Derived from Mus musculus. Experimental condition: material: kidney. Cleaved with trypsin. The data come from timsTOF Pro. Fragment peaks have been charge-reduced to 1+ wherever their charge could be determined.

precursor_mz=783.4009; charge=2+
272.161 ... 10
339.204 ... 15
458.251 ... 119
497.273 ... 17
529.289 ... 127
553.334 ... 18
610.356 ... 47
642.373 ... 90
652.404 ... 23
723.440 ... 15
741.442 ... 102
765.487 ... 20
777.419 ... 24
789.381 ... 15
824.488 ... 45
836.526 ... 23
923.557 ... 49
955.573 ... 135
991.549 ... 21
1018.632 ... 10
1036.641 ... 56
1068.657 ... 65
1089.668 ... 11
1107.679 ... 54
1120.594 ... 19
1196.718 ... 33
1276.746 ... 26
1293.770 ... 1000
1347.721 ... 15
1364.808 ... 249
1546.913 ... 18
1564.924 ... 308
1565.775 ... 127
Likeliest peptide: SMNLEK[+86.0368]ISALMDK
Confidence in the match: 40%
Measured neutral mass: 1564.787 Da
Annotated peaks: 777.419: y7 | 789.381: b6 | 991.549: y8 | 1120.594: y9 | 1347.721: y11